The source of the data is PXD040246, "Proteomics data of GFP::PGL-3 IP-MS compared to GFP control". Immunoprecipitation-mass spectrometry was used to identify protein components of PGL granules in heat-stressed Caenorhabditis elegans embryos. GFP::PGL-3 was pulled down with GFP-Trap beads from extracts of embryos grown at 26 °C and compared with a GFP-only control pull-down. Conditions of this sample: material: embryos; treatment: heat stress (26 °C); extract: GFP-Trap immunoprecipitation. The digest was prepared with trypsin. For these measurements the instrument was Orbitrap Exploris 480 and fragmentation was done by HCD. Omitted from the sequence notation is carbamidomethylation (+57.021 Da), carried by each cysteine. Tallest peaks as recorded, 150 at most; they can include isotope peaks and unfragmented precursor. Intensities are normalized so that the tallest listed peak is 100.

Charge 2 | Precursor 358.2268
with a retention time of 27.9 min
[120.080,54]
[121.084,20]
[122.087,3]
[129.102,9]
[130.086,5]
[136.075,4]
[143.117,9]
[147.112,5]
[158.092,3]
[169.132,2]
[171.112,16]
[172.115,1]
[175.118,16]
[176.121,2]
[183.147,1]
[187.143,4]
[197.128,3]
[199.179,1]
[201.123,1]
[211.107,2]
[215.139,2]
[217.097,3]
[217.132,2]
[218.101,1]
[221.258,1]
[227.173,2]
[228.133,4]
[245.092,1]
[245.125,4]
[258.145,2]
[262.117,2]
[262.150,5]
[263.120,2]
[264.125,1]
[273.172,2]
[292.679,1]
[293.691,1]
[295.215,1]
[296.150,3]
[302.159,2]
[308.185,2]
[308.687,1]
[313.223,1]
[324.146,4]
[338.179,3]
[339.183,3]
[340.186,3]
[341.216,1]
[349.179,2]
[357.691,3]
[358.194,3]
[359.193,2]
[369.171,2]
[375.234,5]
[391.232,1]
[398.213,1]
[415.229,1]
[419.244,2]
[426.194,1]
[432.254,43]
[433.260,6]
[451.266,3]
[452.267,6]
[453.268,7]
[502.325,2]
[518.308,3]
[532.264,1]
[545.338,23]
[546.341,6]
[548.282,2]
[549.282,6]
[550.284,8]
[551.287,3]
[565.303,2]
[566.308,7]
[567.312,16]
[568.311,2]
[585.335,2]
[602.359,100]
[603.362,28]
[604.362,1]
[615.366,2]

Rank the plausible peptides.
1. IGLGISR | very strong

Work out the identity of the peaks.
y1 175.118, y2 262.150, y3 375.234, y4 432.254, y5 545.338, y5^2 273.172, y6 602.359, b2 171.112, b4 341.216, y1-NH3 158.092, y2-NH3 245.125, y4-NH3 415.229, y6-NH3 585.335, y6-H2O^2 292.679, a2 143.117, a4 313.223, internal-IS 201.123, internal-GLG 228.133, internal-GIS 258.145, b2 iso1 172.115, y1 iso1 176.121, y4 iso1 433.260, y5 iso1 546.341, y6 iso1 603.362, y6 iso2 604.362